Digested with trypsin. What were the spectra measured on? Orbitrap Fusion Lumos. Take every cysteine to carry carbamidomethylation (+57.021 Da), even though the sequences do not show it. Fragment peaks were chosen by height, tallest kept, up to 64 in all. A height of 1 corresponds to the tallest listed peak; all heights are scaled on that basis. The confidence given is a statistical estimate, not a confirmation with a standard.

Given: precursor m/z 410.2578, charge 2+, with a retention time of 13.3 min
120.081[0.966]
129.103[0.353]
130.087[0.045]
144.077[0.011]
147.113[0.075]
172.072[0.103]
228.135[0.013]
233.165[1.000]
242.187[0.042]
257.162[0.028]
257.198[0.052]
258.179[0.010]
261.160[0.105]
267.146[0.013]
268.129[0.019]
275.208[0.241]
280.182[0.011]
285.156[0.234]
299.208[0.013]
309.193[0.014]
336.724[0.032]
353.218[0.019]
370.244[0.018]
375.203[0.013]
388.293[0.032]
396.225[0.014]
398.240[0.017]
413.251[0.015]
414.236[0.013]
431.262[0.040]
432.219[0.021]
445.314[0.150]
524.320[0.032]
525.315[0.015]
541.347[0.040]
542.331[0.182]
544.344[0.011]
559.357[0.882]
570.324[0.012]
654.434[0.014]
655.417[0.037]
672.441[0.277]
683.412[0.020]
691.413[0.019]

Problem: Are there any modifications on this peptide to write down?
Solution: Negative.

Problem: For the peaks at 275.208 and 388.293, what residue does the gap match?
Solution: Between the peaks lies a gap of 113.085, matching leucine or isoleucine (L/I), for which the residue mass is 113.084.

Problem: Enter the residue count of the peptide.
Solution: The peptide is 7 residues long.

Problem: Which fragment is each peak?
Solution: 233.165 a2, 120.081 imm F, 559.357 y5, 129.103 y1-H2O, 672.441 y6, 275.208 y2, 285.156 int. ING, 542.331 y5-NH3, 445.314 y4, 261.160 b2, 172.072 int. NG, 147.113 y1, 257.198 y2-H2O, 130.087 y1-NH3, 242.187 int. LK, 655.417 y6-NH3, 388.293 y3, 336.724 y6(2+), 398.240 int. INGL, 413.251 int. NGLK, 228.135 int. IN, 299.208 int. GLK, 375.203 b3, 280.182 y5(2+), 144.077 int. NG-CO, 258.179 y2-NH3

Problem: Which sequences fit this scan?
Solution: FINGLKK, almost certain

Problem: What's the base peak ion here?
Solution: The peak at m/z 233.165 comes from a2, that is, the first 2 residues (FI), charge 1+, minus CO.

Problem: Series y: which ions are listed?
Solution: y1, y2, y3, y4, y5 and y6.